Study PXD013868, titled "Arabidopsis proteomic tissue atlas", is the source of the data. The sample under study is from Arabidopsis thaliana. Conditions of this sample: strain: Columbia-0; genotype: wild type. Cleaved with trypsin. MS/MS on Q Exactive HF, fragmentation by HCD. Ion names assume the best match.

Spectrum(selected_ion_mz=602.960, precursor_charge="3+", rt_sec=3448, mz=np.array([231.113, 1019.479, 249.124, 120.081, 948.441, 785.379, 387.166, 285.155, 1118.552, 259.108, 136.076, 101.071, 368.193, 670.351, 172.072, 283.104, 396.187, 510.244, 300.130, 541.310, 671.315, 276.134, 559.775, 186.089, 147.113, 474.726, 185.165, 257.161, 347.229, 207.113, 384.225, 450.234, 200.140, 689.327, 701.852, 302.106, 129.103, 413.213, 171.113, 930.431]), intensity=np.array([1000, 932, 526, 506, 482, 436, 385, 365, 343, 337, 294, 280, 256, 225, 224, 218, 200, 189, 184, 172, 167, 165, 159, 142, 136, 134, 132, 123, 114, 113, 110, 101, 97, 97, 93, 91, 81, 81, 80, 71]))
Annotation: imm. Q (101.071) | imm. F (120.081) | y1-H2O (129.103) | imm. Y (136.076) | y1 (147.113) | int. VA (171.113) | int. GN (172.072) | int. QG (186.089) | a2 (249.124) | b2-H2O (259.108) | int. FQ (276.134) | int. GNI (285.155) | int. QGN (300.130) | y3 (347.229) | int. GNIV (384.225) | b3-H2O (387.166) | int. QGNI (413.213) | y8++ (474.726) | y9++ (510.244) | y5 (541.310) | y10++ (559.775) | y6 (670.351) | b6-H2O (671.315) | b6 (689.327) | y13++ (701.852) | y7 (785.379) | y8-H2O (930.431) | y8 (948.441) | y9 (1019.479) | y10 (1118.552)
Match: EFQGNIVAYDEGHTVK, probability 0.99
Elemental formula: C80H119N21O27
Bond coverage: 9 of 15